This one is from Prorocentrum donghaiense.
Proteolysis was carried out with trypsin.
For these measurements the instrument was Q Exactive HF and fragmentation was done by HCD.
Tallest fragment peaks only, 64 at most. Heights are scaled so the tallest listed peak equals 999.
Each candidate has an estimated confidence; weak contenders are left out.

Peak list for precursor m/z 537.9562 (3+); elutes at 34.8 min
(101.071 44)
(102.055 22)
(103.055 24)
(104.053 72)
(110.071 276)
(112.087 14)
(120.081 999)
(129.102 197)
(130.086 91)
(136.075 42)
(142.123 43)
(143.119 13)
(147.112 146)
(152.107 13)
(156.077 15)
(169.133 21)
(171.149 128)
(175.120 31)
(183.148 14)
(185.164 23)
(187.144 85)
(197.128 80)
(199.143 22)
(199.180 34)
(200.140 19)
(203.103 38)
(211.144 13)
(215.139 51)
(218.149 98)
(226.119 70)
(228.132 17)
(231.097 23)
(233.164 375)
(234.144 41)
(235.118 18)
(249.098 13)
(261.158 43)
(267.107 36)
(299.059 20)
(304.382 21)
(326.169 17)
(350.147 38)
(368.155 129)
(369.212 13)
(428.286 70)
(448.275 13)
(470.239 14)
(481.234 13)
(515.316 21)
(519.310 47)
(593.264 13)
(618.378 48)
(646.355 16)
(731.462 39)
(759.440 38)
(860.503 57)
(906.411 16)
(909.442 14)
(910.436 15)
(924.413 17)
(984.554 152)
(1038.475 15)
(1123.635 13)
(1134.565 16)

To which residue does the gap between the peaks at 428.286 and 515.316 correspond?
A residue mass of 87.032, that of serine (S), matches the observed gap of 87.030.

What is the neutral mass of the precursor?
Applying (m/z − 1.00728) × 3 yields 1610.847 Da.

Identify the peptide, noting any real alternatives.
FITEHPQIMSPLAK 0.99

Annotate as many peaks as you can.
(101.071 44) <Imm-Q>
(102.055 22) <Imm-E>
(103.055 24) <?>
(104.053 72) <Imm-M>
(110.071 276) <Imm-H>
(112.087 14) <?>
(120.081 999) <Imm-F>
(129.102 197) <y1-H2O>
(130.086 91) <y1-NH3>
(136.075 42) <?>
(142.123 43) <?>
(143.119 13) <?>
(147.112 146) <y1>
(152.107 13) <?>
(156.077 15) <?>
(169.133 21) <?>
(171.149 128) <?>
(175.120 31) <?>
(183.148 14) <int. PL-CO>
(185.164 23) <?>
(187.144 85) <int. IT-CO>
(197.128 80) <int. IT-H2O>
(199.143 22) <?>
(199.180 34) <?>
(200.140 19) <y2-H2O>
(203.103 38) <int. TE-CO>
(211.144 13) <int. PL>
(215.139 51) <int. IT>
(218.149 98) <y2>
(226.119 70) <int. PQ>
(228.132 17) <?>
(231.097 23) <int. TE>
(233.164 375) <a2>
(234.144 41) <?>
(235.118 18) <int. HP>
(249.098 13) <int. EH-H2O>
(261.158 43) <b2>
(267.107 36) <int. EH>
(299.059 20) <?>
(304.382 21) <?>
(326.169 17) <?>
(350.147 38) <int. TEH-H2O>
(368.155 129) <int. TEH>
(369.212 13) <int. SPLA>
(428.286 70) <y4>
(448.275 13) <?>
(470.239 14) <int. PQIM>
(481.234 13) <?>
(515.316 21) <y5>
(519.310 47) <?>
(593.264 13) <?>
(618.378 48) <?>
(646.355 16) <y6>
(731.462 39) <?>
(759.440 38) <y7>
(860.503 57) <?>
(906.411 16) <?>
(909.442 14) <?>
(910.436 15) <?>
(924.413 17) <?>
(984.554 152) <y9>
(1038.475 15) <?>
(1123.635 13) <?>
(1134.565 16) <?>

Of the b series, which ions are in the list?
b2.

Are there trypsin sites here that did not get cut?
Missed cleavages: none.